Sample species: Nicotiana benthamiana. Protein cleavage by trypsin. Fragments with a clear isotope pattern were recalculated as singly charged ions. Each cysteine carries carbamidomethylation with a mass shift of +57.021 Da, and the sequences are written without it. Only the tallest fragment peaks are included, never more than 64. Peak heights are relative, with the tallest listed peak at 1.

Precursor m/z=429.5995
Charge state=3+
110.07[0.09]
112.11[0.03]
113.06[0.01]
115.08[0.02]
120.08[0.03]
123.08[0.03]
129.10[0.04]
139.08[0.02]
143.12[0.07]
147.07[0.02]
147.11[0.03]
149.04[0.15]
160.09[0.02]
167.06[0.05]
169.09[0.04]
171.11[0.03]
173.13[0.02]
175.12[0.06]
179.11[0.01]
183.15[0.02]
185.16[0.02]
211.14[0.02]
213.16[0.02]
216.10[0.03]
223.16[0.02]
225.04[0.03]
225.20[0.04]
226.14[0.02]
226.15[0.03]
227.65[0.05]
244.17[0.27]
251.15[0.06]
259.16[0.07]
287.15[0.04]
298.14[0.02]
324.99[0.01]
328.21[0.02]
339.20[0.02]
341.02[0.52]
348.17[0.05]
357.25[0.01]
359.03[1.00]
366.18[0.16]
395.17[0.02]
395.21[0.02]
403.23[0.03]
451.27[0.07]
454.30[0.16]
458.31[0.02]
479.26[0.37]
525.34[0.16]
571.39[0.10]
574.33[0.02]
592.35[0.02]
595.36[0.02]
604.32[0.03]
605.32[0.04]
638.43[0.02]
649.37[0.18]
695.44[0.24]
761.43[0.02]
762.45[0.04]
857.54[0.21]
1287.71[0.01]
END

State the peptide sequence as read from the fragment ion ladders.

Neutral precursor mass: 1285.777 Da, from m/z 429.5995 at charge 3+.

Start at 19.018 (water plus a proton) and follow the y series from the C-terminus:
y1 147.11: +128.09 = K
y2 244.17: +97.06 = P
y3 357.25: +113.08 = L/I
y4 454.30: +97.05 = P
y5 525.34: +71.04 = A
y6 638.43: +113.09 = L/I
y7 695.44: +57.01 = G
MH+ - last y ion: 591.34 = a gap, not read here

With a proton (1.007) as the starting point, the b ladder from the N-terminus reads:
b2 251.15: +250.14 = possibly H + L/I
b3 366.18: +115.03 = D
b4 479.26: +113.08 = L/I
b5 592.35: +113.09 = L/I
b6 649.37: +57.02 = G
b7 762.45: +113.08 = L/I

These steps get as far as <250.14>DLLGLAPLPK, leaving the gaps open. L stands for leucine or isoleucine, which have the same mass.

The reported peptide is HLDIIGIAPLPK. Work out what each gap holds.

Gap 250.14 -> HL (250.143)
The peptide's calculated mass is 1285.776 Da.

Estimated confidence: confident
Peaks accounted for: 147.11 [y1], 244.17 [y2], 357.25 [y3], 454.30 [y4], 227.65 [y4 2+], 525.34 [y5], 638.43 [y6], 695.44 [y7], 251.15 [b2], 366.18 [b3], 479.26 [b4], 592.35 [b5], 649.37 [b6], 762.45 [b7], 129.10 [y1-H2O], 226.15 [y2-H2O], 348.17 [b3-H2O], 574.33 [b5-H2O], 223.16 [a2], 451.27 [a4], 339.20 [int. GIAP], 110.07 [immonium H]